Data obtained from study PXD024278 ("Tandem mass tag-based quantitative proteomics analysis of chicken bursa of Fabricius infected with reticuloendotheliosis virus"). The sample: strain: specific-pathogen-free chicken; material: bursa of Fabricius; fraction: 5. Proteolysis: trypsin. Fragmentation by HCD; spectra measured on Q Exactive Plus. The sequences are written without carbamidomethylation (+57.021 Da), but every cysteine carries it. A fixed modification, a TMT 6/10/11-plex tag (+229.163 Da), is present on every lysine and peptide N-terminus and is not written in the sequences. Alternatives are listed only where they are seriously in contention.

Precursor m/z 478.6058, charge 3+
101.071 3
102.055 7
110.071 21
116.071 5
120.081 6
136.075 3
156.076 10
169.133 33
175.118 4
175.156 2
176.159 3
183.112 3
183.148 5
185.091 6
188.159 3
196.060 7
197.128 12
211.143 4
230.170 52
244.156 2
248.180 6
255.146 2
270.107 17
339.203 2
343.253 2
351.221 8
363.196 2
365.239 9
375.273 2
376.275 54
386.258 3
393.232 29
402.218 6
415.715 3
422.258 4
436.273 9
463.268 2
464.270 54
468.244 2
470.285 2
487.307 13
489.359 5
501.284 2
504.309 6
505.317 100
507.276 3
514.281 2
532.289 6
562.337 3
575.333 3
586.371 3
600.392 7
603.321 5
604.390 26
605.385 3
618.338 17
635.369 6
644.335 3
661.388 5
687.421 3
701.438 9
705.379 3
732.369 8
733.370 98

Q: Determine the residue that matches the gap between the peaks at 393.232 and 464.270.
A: They sit 71.038 apart, and that matches alanine (A) (residue mass 71.037).

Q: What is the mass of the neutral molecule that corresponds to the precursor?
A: 1432.796 Da [(m/z − 1.00728) × 3].

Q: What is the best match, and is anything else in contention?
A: YAPGDPVEK 0.99

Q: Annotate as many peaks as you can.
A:
376.275,y1
505.317,y2
604.390,y3
701.438,y4
351.221,y4++
393.232,b1
464.270,b2
618.338,b4
733.370,b5
487.307,y2-H2O
244.156,y2-H2O++
586.371,y3-H2O
365.239,a1
436.273,a2
705.379,a5
169.133,internal-PV-CO
197.128,internal-PV
270.107,internal-PGD
102.055,immonium E
136.075,immonium Y
230.170,tag ion

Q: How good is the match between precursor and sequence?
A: The m/z calculates to 478.6062, so the error is -0.8 ppm.